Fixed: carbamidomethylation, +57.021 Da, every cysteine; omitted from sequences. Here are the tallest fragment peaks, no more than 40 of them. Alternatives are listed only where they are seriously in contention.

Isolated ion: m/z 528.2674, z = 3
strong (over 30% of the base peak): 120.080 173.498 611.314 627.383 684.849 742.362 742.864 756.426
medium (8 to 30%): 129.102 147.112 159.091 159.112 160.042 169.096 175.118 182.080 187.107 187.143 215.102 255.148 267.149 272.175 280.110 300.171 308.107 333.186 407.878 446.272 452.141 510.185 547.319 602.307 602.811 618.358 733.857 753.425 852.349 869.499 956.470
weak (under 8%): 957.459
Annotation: Imm-F = 120.080, y1 = 175.118, a2 = 187.107, b2 = 215.102, y3 = 333.186, y11(3+) = 407.878, y4 = 446.272, y5 = 547.319, y11-H2O(2+) = 602.307, y11-H2O(2+) M+1 = 602.811, y11(2+) = 611.314, y6 = 618.358, y12(2+) = 684.849, y13(2+) = 742.362, y13(2+) M+1 = 742.864, b7 = 852.349
Sequence: VDFPQDQLATLTGR with a sodium ion in place of a proton (+21.982 Da); the site is not settled
Estimated probability: 90%
Organism: Mus musculus
Observed mass: 1581.780 Da

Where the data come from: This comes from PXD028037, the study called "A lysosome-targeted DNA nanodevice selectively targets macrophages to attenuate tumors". Biological source: Mus musculus. Digestion was done with trypsin. Tandem mass spectra were obtained on Orbitrap Fusion Lumos by means of HCD fragmentation.